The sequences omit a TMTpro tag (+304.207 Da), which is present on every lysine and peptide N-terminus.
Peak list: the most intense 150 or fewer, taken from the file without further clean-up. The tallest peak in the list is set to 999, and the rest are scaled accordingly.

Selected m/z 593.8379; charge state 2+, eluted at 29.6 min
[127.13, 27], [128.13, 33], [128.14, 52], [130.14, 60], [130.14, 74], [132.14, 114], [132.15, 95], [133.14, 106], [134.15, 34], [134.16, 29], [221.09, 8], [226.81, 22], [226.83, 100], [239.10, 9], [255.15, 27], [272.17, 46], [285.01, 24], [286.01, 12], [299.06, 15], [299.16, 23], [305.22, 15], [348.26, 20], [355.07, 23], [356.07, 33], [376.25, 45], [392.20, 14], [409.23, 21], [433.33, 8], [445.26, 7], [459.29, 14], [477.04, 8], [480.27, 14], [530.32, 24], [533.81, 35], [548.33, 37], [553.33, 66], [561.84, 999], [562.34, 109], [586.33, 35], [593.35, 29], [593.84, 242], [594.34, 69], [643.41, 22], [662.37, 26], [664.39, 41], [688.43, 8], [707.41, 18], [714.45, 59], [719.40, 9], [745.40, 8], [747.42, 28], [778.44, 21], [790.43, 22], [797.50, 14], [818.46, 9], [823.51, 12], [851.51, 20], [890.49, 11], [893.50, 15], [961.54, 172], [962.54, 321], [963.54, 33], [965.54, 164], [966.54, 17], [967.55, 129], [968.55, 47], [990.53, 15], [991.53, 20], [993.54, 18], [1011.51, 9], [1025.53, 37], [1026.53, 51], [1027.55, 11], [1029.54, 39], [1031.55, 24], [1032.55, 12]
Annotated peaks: 272.17 y2 +PR, 409.23 y3 +H, 480.27 y4 +A, 664.39 y6 +AI, 376.25 b1 +A, 707.41 b4 +M[+15.9949]AI, 778.44 b5 +A, 255.15 y2-NH3, 392.20 y3-NH3, 747.42 y7-CH4SO, 459.29 b2-CH4SO, 530.32 b3-CH4SO, 643.41 b4-CH4SO, 714.45 b5-CH4SO, 851.51 b6-CH4SO, 348.26 a1, 561.84 precursor-CH4SO 2+, 593.84 precursor 2+, 305.22 cleaved tag, 127.13 reporter ion, 128.13 reporter ion, 128.14 reporter ion, 130.14 reporter ion, 130.14 reporter ion, 132.14 reporter ion, 132.15 reporter ion, 133.14 reporter ion, 134.15 reporter ion, 134.16 reporter ion, 562.34 precursor-CH4SO 2+ M+1, 594.34 precursor 2+ M+1
Peptide call: AM[+15.9949]AIAHPR
Match probability: 45%
Alternative assignments: AM[+15.9949]ALAHPR (45%)
Leucine and isoleucine cannot be told apart here.
Measured neutral mass: 1185.661 Da

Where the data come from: Derived from Bdellovibrio bacteriovorus HD100. Recorded for this sample: strain: HD100 and K-12 MG1655; material: cell pellet; genotype: wild type; medium: Ca/HEPES buffer. Digest: trypsin. For these measurements the instrument was Orbitrap Fusion Lumos.